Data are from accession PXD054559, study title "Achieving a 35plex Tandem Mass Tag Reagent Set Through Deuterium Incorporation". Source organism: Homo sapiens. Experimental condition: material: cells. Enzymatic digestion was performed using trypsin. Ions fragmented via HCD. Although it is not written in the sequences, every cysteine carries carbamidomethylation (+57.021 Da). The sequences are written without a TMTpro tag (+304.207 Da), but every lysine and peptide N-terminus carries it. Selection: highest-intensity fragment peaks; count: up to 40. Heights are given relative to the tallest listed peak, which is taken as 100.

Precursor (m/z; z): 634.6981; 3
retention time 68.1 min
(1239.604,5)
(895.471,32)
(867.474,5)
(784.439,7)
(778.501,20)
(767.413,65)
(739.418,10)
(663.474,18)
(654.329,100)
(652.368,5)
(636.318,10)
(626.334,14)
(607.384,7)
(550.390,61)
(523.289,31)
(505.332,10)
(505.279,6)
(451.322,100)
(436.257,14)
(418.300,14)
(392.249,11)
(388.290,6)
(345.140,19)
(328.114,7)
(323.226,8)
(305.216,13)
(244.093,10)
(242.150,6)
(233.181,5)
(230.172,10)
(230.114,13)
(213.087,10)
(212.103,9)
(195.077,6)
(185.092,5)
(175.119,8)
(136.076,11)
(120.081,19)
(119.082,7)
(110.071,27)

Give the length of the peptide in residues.
Peptide length = 11 residues.

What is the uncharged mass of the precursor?
It comes to 1901.072 Da, via (m/z − 1.00728) × 3.

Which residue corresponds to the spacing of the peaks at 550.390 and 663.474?
A gap of 113.084 fits leucine or isoleucine (L/I), residue mass 113.084.

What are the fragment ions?
| m/z | ion |
|---|---|
| 212.103 | int QT-H2O |
| 230.114 | int QT |
| 242.150 | int LQ |
| 244.093 | int QD |
| 305.216 | whole tag |
| 345.140 | int TQD |
| 436.257 | b1 |
| 451.322 | y1 |
| 505.279 | b2-H2O |
| 523.289 | b2 |
| 550.390 | y2 |
| 626.334 | a3 |
| 636.318 | b3-H2O |
| 654.329 | b3 |
| 663.474 | y3 |
| 739.418 | a4 |
| 767.413 | b4 |
| 778.501 | y4 |
| 867.474 | a5 |
| 895.471 | b5 |
| 1239.604 | b8 |

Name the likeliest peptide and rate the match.
#1 MSMLQTQDLVK (prob. 0.99)